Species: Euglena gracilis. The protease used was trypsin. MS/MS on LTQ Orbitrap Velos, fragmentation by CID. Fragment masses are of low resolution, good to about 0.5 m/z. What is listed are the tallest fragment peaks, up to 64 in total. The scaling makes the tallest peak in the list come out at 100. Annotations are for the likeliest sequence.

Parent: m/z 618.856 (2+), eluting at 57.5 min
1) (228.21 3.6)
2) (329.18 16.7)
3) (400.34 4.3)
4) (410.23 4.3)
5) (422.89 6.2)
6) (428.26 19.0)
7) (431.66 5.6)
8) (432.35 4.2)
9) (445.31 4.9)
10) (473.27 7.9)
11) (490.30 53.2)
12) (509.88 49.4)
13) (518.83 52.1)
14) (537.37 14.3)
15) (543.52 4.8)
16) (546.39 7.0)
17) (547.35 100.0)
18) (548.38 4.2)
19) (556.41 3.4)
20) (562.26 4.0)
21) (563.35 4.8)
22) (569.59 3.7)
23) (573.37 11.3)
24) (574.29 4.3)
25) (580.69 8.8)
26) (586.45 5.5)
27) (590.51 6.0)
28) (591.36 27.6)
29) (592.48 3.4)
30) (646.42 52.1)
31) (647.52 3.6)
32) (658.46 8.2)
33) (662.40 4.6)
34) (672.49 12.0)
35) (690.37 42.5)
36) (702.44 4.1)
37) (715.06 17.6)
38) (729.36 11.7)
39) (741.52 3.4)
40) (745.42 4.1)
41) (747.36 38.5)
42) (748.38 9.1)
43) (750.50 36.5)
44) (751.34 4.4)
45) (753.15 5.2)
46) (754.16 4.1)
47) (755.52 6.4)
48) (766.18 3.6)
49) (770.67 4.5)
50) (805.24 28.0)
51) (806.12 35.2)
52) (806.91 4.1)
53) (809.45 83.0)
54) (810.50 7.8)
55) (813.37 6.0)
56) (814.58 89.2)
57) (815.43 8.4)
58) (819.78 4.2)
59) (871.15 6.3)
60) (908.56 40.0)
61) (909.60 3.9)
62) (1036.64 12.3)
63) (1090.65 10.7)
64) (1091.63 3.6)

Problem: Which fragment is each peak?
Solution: 490.30 = y4 | 547.35 = y5 | 646.42 = y6 | 809.45 = y7 | 908.56 = y8 | 1036.64 = y9 | 518.83 = y9++ | 329.18 = b3 | 428.26 = b4 | 591.36 = b5 | 690.37 = b6 | 747.36 = b7 | 1090.65 = b10 | 228.21 = y2-H2O | 473.27 = y4-NH3 | 410.23 = b4-H2O | 573.37 = b5-H2O | 672.49 = b6-H2O | 729.36 = b7-H2O | 400.34 = a4 | 563.35 = a5 | 662.40 = a6 | 548.38 = y5 iso1 | 592.48 = b5 iso1 | 647.52 = y6 iso1 | 748.38 = b7 iso1 | 810.50 = y7 iso1 | 909.60 = y8 iso1 | 1091.63 = b10 iso1

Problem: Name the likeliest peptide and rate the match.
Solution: SLQVYVGPFVK
Reliability: firm